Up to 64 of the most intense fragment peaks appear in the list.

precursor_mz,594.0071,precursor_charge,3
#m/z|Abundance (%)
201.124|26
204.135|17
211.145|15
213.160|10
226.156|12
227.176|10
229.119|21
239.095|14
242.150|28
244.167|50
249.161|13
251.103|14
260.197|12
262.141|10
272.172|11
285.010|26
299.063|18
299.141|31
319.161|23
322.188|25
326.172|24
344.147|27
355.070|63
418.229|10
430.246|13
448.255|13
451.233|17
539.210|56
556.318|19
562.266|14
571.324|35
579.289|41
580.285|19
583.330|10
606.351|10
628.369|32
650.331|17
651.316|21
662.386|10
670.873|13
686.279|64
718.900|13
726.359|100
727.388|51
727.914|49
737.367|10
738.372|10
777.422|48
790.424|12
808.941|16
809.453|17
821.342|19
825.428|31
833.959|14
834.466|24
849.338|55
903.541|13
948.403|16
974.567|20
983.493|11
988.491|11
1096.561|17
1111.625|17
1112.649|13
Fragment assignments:
204.135 → y1
319.161 → y2
418.229 → y3
628.369 → y5
903.541 → y7
974.567 → y8
1111.625 → y9
556.318 → y9^2
662.386 → y11^2
777.422 → y13^2
833.959 → y14^2
227.176 → b2
834.466 → y14^2 13C
Interpretation: IIDDIVHAFKPLVDK[+57.0215] (tentative, 55%); or IIDDIVHAFKPLVD[+57.0215]K (doubtful, 20%); or another sequence or form (doubtful, 25%)
The peaks do not settle the modification site.

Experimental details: The sample under study is from Galleria mellonella. Experimental condition: material: saliva; time: larva; medium: beeswax. Cleaved with trypsin. Data acquired on Q Exactive HF.